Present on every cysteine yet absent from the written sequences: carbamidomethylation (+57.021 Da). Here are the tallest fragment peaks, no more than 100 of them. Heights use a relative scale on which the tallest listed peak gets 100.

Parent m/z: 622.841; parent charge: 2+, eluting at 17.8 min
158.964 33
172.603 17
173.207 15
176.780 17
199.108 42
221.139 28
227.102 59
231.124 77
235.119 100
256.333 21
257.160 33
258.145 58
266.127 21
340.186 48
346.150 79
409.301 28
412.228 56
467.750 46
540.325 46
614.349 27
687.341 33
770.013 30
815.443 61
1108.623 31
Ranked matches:
  HPELLDKHQK | more likely than not
Precursor neutral mass: 1243.667 Da
Labelled peaks:
mz,ion
412.228,y3
540.325,y4
235.119,b2
257.160,y2-18
258.145,y2-17
346.150,b3-18
687.341,b6-18
815.443,b7-18
199.108,int PE-28
227.102,int PE
266.127,int HQ
340.186,int PEL

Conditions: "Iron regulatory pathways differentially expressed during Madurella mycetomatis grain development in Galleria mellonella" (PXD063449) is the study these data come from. The sample under study is from Madurella mycetomatis. Experimental condition: strain: MM55; material: mycelia; treatment: iron limitation; time: 7 days; medium: iron-deplete yeast nitrogen base with glucose and glutamine, pH 6.5; extract: SDS lysate, FASP tryptic digest. Enzymatic digestion was performed using trypsin. For these measurements the instrument was Q Exactive and fragmentation was done by HCD.